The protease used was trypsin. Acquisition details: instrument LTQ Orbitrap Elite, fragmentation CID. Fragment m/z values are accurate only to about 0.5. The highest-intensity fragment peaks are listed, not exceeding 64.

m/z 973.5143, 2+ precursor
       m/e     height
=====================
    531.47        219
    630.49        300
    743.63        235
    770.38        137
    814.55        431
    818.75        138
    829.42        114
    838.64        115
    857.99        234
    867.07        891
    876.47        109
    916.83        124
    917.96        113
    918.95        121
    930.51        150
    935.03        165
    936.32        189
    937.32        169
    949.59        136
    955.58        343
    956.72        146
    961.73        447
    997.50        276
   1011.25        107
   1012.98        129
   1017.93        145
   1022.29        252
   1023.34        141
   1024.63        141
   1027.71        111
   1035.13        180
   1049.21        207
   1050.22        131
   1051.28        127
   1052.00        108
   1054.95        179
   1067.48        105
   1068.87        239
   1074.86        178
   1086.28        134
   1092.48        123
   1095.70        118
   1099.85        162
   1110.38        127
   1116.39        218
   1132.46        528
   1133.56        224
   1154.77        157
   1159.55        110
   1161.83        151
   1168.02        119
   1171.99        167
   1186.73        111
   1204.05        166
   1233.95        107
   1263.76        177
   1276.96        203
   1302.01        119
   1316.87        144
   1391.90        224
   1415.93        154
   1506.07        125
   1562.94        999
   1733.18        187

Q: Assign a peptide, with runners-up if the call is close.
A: NVGIGNDDSLFALVDGIVK
Posterior probability: 99%

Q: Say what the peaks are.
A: y5 (531.47), y6 (630.49), y7 (743.63), y8 (814.55), y16^2 (838.64), y17^2 (867.07), y18^2 (916.83), y9 (961.73), y10 (1074.86), y11 (1161.83), b12-17 (1186.73), y12 (1276.96), b13 (1316.87), y13 (1391.90), b14 (1415.93), y14 (1506.07), y15 (1562.94), y17 (1733.18)

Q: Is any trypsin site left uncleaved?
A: Missed cleavages: none.

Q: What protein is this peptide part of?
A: Large ribosomal subunit protein bL27 (rpmA, Q601F3, Mesomycoplasma hyopneumoniae), residues 50 to 68.

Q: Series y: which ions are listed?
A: y5, y6, y7, y8, y9, y10, y11, y12, y13, y14, y15, y16, y17 and y18.

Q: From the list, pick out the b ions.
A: b13 and b14.